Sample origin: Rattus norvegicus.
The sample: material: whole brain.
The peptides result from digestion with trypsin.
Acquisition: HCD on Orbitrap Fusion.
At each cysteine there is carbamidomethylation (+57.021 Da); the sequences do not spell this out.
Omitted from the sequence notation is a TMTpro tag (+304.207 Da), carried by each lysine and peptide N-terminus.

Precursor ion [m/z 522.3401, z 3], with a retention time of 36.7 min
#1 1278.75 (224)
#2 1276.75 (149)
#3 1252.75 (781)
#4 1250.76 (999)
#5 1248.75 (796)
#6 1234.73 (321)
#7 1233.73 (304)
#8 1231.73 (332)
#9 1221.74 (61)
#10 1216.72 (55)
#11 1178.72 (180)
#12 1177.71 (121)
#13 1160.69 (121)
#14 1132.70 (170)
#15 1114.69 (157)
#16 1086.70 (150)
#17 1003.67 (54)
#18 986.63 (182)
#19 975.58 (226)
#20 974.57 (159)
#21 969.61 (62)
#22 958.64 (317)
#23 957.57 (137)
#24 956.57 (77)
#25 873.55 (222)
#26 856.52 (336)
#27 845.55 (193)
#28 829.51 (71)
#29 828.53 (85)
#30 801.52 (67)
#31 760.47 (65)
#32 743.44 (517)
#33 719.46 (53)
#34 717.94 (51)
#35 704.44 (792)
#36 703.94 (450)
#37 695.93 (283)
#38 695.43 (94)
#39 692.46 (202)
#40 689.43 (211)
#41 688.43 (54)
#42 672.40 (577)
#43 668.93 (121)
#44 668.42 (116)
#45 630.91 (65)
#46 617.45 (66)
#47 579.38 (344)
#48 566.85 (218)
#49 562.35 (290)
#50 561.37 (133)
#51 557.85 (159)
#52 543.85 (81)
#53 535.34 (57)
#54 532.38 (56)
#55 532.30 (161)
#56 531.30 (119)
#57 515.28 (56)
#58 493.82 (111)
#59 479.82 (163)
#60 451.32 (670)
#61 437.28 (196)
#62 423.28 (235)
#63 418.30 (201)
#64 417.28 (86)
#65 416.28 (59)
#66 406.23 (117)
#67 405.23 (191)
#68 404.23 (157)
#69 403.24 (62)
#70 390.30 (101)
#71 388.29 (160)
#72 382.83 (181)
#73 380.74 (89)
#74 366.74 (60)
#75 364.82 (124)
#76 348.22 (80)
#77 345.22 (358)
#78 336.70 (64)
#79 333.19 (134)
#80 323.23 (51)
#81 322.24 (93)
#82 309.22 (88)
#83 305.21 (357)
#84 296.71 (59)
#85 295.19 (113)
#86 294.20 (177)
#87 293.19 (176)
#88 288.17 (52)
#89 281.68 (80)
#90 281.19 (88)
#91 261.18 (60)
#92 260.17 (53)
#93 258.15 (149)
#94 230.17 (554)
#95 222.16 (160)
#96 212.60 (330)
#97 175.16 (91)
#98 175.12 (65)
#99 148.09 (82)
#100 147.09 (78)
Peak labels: 281.68 y(2)-NH3²⁺, 305.21 whole tag, 336.70 b(3)-NH3²⁺, 345.22 b(3)²⁺, 380.74 b(4)²⁺, 390.30 a(1), 418.30 b(1), 437.28 b(5)²⁺, 451.32 y(1), 493.82 b(6)²⁺, 557.85 b(7)²⁺, 561.37 y(2)-H2O, 562.35 y(2)-NH3, 579.38 y(2), 672.40 b(3)-NH3, 689.43 b(3), 692.46 y(3), 743.44 b(4)-NH3, 760.47 b(4), 845.55 a(5), 856.52 b(5)-NH3, 873.55 b(5), 958.64 a(6), 969.61 b(6)-NH3, 986.63 b(6), 1086.70 a(7), 1114.69 b(7)
Top candidate: IRDALIQK [99%]
Explained intensity: 33%; Bonds covered: 6 of 7; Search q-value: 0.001; Taxon: Rattus norvegicus; Precursor neutral mass: 1563.998 Da; Order taken from the database: R2-D3